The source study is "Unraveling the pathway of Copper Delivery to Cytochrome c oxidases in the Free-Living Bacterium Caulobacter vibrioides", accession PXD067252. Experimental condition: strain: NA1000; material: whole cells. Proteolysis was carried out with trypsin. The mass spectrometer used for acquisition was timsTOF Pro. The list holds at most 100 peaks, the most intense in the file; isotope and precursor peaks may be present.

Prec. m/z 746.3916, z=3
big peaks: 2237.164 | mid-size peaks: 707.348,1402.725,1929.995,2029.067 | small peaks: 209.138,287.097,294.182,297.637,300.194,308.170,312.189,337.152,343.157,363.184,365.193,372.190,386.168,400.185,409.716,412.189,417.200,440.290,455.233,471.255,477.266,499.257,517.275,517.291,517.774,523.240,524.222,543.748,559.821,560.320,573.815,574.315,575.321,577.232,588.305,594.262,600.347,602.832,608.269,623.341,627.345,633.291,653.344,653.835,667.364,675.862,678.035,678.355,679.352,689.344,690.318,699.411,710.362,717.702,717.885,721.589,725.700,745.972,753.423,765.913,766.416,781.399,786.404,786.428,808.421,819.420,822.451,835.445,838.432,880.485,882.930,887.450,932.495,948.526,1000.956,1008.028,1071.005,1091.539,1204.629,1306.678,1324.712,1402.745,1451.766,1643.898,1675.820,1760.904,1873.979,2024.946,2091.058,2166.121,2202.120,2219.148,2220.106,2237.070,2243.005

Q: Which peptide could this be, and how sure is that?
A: AHVGNDIKPTLGFTYFLTDK - near certain

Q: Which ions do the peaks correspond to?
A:
ion	m/z
int GND	287.097
int PTL-18	294.182
b6^2+	297.637
b3	308.170
int PTL	312.189
y3	363.184
b4	365.193
int VGND	386.168
int GNDI	400.185
b8-17^2+	409.716
int FTY	412.189
int IKPT	440.290
int NDIK	471.255
b10^2+	517.275
b10^2+ isotope	517.774
b11^2+	573.815
b11^2+ isotope	574.315
b6-17	577.232
b6	594.262
y5	623.341
y11^2+	653.344
b13^2+	675.862
a7	679.352
b7-18	689.344
b7-17	690.318
b7	707.348
y13^2+	765.913
y13^2+ isotope	766.416
y6	786.404
y14^2+	822.451
b8	835.445
y7	887.450
b9	932.495
y9	1091.539
y10	1204.629
y12	1402.725
b14	1451.766
y14	1643.898
y17	1929.995
y18	2029.067
b19	2091.058
y19	2166.121
parent	2237.164

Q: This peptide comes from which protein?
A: OmpW family outer membrane cation channel (ompW, A0A0H3C811), residues 61 to 80.

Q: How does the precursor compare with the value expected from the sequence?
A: theoretical_mz=746.3915; error=+0.1 ppm.